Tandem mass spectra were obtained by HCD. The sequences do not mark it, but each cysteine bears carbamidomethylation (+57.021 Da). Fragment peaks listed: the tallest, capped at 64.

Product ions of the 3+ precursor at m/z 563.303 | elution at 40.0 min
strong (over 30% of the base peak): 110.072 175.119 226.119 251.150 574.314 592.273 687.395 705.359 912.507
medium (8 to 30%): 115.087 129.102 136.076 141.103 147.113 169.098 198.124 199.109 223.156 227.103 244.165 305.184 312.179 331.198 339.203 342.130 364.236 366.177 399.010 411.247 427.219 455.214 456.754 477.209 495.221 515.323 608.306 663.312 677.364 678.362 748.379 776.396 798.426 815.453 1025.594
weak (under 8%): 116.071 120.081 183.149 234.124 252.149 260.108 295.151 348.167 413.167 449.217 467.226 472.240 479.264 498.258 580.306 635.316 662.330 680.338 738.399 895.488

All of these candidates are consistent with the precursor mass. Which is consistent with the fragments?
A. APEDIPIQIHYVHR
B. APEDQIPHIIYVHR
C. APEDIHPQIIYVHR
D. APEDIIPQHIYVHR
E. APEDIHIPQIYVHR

Pick E, APEDIHIPQIYVHR.

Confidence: 0.99
Fragment annotation:
110.072: imm(H)
136.076: imm(Y)
141.103: a_2
169.098: b_2
175.119: y_1
198.124: int PQ-CO
199.109: int PE-CO
223.156: int IH-CO
226.119: int PQ
227.103: int PE
251.150: int IH
295.151: y_2-NH3
312.179: y_2
339.203: int IPQ
342.130: int PED
364.236: int IHI
366.177: int DIH
411.247: y_3
413.167: b_4
455.214: int PEDI
456.754: y_7 2+
479.264: int DIHI
495.221: int EDIH
574.314: y_4
592.273: int PEDIH
635.316: a_6
663.312: b_6
687.395: y_5
705.359: int PEDIHI
738.399: int PQIYVH
776.396: b_7
798.426: y_6-NH3
815.453: y_6
895.488: y_7-NH3
912.507: y_7
1025.594: y_8